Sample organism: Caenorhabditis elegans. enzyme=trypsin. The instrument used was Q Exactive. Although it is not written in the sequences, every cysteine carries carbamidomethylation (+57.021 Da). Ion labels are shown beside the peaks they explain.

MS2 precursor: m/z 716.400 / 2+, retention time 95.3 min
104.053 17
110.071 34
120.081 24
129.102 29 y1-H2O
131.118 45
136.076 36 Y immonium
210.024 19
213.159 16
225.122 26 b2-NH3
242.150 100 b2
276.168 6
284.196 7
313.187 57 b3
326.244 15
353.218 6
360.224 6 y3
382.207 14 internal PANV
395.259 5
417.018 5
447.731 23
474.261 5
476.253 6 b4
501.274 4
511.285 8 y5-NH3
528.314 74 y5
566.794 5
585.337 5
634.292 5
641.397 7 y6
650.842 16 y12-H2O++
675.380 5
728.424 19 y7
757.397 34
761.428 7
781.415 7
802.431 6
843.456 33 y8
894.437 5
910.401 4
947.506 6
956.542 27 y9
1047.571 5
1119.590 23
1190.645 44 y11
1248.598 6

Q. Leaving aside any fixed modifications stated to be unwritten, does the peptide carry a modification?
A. Yes: deamidation on N6.

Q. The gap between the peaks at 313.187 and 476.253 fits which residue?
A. A gap of 163.066 fits tyrosine (Y), residue mass 163.063.

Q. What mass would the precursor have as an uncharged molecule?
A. With 1.00728 as the proton mass, (m/z − 1.00728) × 2 = 1430.785 Da.

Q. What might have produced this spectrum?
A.
1. IQAYLN[Deamidated]SLPANVK 99%

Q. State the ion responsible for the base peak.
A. Ion: b2. m/z: 242.150. Corresponds to the first 2 residues (IQ), charge 1+.

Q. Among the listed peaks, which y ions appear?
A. y3, y5, y6, y7, y8, y9 and y11.

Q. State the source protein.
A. SXP/RAL-2 family protein Ani s 5-like cation-binding domain-containing protein (srlf-1, Q17698), residues 130 to 142.

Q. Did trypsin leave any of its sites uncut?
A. No missed sites.